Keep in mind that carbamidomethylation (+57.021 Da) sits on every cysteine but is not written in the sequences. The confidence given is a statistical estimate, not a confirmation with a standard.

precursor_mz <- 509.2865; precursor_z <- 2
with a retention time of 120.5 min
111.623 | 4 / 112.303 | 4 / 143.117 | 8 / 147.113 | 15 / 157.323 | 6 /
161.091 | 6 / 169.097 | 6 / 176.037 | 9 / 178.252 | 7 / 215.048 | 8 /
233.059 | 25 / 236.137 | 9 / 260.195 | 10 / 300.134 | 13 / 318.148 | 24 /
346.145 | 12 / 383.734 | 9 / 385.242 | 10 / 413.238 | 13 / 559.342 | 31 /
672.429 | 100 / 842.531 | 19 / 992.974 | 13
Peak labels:
mz,ion
672.429,y6
559.342,y5
318.148,a3
147.113,y1
413.238,internal-EALV
346.145,b3
385.242,y7^2+
Best hit: M(+15.99)TPIEALVK, 0.95
Mods: oxidation on M1 | Molecular formula: C45H80N10O14S | Error: +0.8 ppm | Explained intensity: 57% | Bonds covered: 4 of 8 | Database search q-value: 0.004 | Observed mass: 1016.558 Da | Peptide ends: one end was not made by the enzyme | Order not shown by the fragments: M1-T2, E5-V8

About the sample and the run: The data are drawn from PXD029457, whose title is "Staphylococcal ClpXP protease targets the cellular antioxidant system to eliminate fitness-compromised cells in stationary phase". Organism: Staphylococcus aureus. Proteolysis: trypsin. These spectra were measured on Orbitrap Fusion Lumos.